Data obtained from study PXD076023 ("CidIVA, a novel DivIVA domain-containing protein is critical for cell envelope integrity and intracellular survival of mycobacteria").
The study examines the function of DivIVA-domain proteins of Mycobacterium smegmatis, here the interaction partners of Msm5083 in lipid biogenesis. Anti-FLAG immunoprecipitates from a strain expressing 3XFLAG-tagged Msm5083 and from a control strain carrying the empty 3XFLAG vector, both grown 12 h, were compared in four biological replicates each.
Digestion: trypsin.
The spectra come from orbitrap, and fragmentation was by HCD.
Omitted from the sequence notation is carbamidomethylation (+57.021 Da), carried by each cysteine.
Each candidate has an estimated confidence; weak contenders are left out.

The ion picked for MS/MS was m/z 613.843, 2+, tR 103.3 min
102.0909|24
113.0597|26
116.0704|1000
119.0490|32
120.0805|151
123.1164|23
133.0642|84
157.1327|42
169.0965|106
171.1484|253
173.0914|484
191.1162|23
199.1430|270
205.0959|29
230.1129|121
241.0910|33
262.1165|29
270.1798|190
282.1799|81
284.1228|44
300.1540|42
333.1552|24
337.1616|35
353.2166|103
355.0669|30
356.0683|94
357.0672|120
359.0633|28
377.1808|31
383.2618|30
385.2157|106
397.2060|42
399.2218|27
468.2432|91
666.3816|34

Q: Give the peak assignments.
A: [(116.0704, "y1"), (120.0805, "imm F"), (169.0965, "internal PA"), (171.1484, "a2"), (173.0914, "y2"), (199.1430, "b2"), (205.0959, "internal FG"), (230.1129, "y3"), (262.1165, "internal FGG"), (270.1798, "b3"), (282.1799, "internal PAL"), (284.1228, "internal DPA"), (300.1540, "internal AID"), (333.1552, "internal AFGG"), (353.2166, "internal PALA"), (377.1808, "y4"), (383.2618, "b4"), (397.2060, "internal AIDP"), (399.2218, "internal VAID"), (666.3816, "b7")]

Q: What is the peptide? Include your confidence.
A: VVAIDPALAFGGP (99%)